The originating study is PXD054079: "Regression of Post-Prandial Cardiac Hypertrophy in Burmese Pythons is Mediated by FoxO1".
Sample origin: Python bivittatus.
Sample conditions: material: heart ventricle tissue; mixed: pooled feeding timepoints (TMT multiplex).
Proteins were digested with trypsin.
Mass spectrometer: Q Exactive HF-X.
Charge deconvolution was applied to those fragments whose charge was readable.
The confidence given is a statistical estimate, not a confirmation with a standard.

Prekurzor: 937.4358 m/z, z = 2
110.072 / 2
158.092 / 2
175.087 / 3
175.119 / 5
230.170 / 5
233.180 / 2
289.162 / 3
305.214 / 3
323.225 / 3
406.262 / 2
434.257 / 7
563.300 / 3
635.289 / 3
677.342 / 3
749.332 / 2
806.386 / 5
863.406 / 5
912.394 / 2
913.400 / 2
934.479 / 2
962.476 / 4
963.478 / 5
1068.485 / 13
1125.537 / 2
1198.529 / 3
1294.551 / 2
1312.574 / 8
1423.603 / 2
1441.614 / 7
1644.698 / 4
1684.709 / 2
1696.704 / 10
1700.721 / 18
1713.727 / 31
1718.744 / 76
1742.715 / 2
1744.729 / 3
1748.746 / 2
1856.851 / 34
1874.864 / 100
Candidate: [TMTpro]-EENEGVYNGSW[Oxidation]GGR
Match confidence: 70%
Ion assignments: 1068.485 is y10 | 434.257 is b1 | 863.406 is b5 | 175.119 is y1 | 806.386 is b4 | 963.478 is b6 M+1 | 962.476 is b6 | 563.300 is b2 | 305.214 is cleaved tag | 677.342 is b3 | 635.289 is y6 | 289.162 is y3 | 934.479 is a6 | 406.262 is a1 | 1125.537 is b7 | 158.092 is y1-NH3 | 749.332 is y7 | 1294.551 is y12-NH3 | 912.394 is y8